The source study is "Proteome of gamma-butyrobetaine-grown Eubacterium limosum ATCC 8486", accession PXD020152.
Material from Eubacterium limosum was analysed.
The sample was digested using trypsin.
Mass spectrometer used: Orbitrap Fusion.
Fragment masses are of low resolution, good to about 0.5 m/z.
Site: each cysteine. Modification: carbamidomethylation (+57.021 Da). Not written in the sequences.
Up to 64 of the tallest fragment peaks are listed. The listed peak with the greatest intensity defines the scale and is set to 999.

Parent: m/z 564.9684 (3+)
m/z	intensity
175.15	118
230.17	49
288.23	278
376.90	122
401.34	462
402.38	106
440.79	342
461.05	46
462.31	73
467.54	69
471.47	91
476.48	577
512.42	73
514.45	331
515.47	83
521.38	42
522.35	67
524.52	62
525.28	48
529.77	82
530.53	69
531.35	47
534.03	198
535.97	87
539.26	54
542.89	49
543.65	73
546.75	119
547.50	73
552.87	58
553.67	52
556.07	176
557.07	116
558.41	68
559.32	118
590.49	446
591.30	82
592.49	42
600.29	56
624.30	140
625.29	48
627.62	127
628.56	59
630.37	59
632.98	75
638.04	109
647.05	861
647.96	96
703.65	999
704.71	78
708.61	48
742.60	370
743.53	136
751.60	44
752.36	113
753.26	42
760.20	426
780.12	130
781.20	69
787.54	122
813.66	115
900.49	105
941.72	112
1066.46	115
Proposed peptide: HEDEIQQADLLLIR
Reliability: 0.99
Next best: -
Modified residues: none; Molecular formula: C73H121N21O25; Theoretical neutral mass: 1691.8842 Da; Precursor error: -0.5 ppm; Cleavages seen: 9 of 13; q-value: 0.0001; Observed mass: 1691.883 Da
Peak assignments: [(175.15, "y1"), (288.23, "y2"), (376.90, "b6++"), (401.34, "y3"), (402.38, "y3 13C"), (440.79, "b7++"), (462.31, "y8-H2O++"), (471.47, "y8++"), (476.48, "b8++"), (514.45, "y4"), (515.47, "y4 13C"), (534.03, "b9++"), (559.32, "parent-H2O+++"), (590.49, "b10++"), (624.30, "b5"), (625.29, "b5 13C"), (627.62, "y5"), (628.56, "y5 13C"), (638.04, "b11-H2O++"), (647.05, "b11++"), (703.65, "b12++"), (742.60, "y6"), (743.53, "y6 13C"), (752.36, "b6"), (753.26, "b6 13C"), (760.20, "b13++"), (813.66, "y7"), (941.72, "y8"), (1066.46, "b9")]